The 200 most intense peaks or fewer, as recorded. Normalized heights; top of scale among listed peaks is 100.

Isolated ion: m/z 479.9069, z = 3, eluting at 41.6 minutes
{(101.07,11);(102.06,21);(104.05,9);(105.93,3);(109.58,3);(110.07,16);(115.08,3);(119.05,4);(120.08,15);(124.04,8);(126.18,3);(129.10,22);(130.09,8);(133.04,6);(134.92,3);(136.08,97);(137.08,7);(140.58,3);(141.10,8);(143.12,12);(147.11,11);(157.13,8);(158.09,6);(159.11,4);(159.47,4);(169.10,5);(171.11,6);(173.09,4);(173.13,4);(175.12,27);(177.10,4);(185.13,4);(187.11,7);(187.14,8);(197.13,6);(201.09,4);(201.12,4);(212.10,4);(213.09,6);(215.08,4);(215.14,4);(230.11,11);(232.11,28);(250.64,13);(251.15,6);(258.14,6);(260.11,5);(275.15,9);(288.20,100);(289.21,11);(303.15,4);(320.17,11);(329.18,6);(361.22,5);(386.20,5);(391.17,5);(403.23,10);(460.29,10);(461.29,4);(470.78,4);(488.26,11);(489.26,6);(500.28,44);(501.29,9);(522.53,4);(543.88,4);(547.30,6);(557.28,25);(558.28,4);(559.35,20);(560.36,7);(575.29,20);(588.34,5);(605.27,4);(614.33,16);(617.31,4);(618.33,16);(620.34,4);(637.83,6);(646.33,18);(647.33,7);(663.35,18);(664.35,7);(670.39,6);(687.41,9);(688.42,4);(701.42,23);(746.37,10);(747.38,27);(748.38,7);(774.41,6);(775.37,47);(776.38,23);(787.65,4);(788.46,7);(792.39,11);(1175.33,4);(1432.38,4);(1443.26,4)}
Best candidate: RYPASAEYPDLR (99%)
Modifications: none
Elemental formula: C64H96N18O20
Matched intensity: 60%
Cleavages seen: 9 of 11
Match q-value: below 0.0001
Order taken from the database: R1-Y2, P3-A4
Peak annotations:
102.06 immonium E
136.08 immonium Y
137.08 immonium Y M+1
141.10 internal PA-CO
158.09 y1-NH3
169.10 internal PA
173.09 internal AE-CO
175.12 y1
201.09 internal AE
212.10 internal ASA-H2O
213.09 internal PD
230.11 internal ASA
250.64 y4^2
251.15 y4^2 M+1
288.20 y2
289.21 y2 M+1
303.15 b2-NH3
320.17 b2
386.20 y3-NH3
403.23 y3
488.26 b4
489.26 b4 M+1
500.28 y4
501.29 y4 M+1
547.30 a5
557.28 b5-H2O
558.28 b5-H2O M+1
575.29 b5
618.33 a6
646.33 b6
647.33 b6 M+1
663.35 y5
664.35 y5 M+1
747.38 a7
748.38 a7 M+1
775.37 b7
776.38 b7 M+1
792.39 y6

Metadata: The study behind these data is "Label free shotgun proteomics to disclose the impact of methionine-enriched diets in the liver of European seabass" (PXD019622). In terms of species, the sample is from Dicentrarchus labrax. Liver protein extracted in urea/thiourea/CHAPS, 2-D cleanup, SP3 preparation, Trypsin/LysC digestion; nanoLC on 50 cm C18 EASY-Spray column coupled to Q Exactive, positive DDA top-10 HCD; TOP3 precursor-intensity label-free quantification. The sample: material: liver; time: 85 days of feeding. The digest was prepared with trypsin. Instrument of acquisition: Q Exactive.